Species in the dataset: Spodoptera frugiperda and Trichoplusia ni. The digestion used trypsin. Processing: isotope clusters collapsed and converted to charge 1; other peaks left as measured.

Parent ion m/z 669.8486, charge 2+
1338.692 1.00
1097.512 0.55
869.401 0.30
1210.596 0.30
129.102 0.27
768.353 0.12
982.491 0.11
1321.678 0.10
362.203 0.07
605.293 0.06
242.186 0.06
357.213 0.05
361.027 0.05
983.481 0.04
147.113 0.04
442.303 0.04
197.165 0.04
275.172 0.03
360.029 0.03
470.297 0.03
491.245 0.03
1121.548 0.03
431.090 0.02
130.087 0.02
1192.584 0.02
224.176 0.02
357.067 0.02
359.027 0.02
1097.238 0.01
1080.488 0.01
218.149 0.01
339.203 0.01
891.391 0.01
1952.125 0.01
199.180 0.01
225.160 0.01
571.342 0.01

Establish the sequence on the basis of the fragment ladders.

With m/z 669.8486 and charge 2+, the precursor has a neutral mass of 1337.683 Da.

The y ladder begins at 19.018 (water plus a proton) and is read from the C-terminus:
y1 147.113: +128.095 = K
y2 218.149: +71.036 = A
y3 275.172: +57.023 = G
y4 362.203: +87.031 = S
y5 491.245: +129.042 = E
y6 605.293: +114.048 = N
y7 768.353: +163.060 = Y
y8 869.401: +101.048 = T
y9 982.491: +113.090 = L/I
y10 1097.512: +115.021 = D
y11 1210.596: +113.084 = L/I
Step from the final y ion to the whole peptide (MH+): 128.09 = K

With a proton (1.007) as the starting point, the b ladder from the N-terminus reads:
b2 242.186: +241.179 = a mass that would fit K + L/I
b3 357.213: +115.027 = D
b4 470.297: +113.084 = L/I
b5 571.342: +101.045 = T
b ion 1121.548: +550.206 = an unresolved gap
b ion 1192.584: +71.036 = A
Step from the last b ion to MH+ less water: 128.10 = K

KLDITYNESGAK, calculated mass 1337.683 Da, is the peptide that was matched. The steps do not tell L from I, so the letters chosen there are not shown by the ladders.

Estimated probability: 99%
Ion assignments: y1-H2O at 129.10; y1-NH3 at 130.09; y1 at 147.11; y2 at 218.15; b2-H2O at 224.18; b2-NH3 at 225.16; b2 at 242.19; y3 at 275.17; b3-H2O at 339.20; b3 at 357.21; y4 at 362.20; a4 at 442.30; b4 at 470.30; y5 at 491.25; b5 at 571.34; y6 at 605.29; y7 at 768.35; y8 at 869.40; y9 at 982.49; y10-NH3 at 1080.49; y10 at 1097.51; b10 at 1121.55; b11 at 1192.58; y11 at 1210.60; p at 1338.69